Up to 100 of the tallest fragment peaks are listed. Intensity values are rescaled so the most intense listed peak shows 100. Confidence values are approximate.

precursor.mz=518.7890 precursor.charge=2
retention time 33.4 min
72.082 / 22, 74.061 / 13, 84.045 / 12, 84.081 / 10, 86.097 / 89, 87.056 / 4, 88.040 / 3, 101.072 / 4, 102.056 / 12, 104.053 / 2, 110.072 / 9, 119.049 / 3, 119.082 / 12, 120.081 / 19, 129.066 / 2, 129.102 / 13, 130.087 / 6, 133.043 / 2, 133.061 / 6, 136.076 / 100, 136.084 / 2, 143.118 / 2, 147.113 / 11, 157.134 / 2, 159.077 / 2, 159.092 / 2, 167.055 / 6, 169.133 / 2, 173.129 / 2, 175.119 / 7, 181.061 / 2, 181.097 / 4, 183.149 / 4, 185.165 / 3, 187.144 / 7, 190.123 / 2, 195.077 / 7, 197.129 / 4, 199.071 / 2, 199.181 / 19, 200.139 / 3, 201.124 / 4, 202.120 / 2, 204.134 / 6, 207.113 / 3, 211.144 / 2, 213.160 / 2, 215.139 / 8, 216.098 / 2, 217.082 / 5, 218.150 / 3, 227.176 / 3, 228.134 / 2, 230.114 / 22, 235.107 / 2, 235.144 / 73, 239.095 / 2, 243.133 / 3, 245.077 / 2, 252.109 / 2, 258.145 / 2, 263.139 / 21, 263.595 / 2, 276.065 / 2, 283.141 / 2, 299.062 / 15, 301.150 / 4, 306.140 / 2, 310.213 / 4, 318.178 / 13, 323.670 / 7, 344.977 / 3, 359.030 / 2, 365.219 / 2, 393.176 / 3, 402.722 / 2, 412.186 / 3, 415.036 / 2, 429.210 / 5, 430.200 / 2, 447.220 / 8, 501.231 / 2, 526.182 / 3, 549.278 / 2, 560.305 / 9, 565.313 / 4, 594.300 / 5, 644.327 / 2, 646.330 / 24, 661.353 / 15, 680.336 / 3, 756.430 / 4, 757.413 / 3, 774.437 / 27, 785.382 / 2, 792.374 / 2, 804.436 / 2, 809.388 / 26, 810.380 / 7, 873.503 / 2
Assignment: YVLTLENGK (prob. 99%)
Modified residues: none
Molecular formula: C47H77N11O15
Calculated monoisotopic mass: 1035.5601 Da
Precursor error: +3.3 ppm
Explained intensity: 61%
Bond coverage: 8 of 8
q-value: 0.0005
Specificity: one end was not made by the enzyme
Assignments: imm. V 72.082, imm. T 74.061, imm. E-18 84.045, imm. K-17 84.081, imm. L/I 86.097, imm. N 87.056, imm. E 102.056, y1-18 129.102, y1-17 130.087, imm. Y 136.076, y1 147.113, internal-VL-28 185.165, internal-LT-28 187.144, internal-LT-18 197.129, y2 204.134, internal-VL 213.160, internal-LT 215.139, a2 235.144, internal-LE 243.133, b2 263.139, y3-17 301.150, y3 318.178, y4-18 429.210, y4 447.220, y5 560.305, y6-17 644.327, y6 661.353, y7-18 756.430, y7-17 757.413, y7 774.437, y8 873.503

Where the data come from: Enzyme: trypsin. Fragmentation | HCD.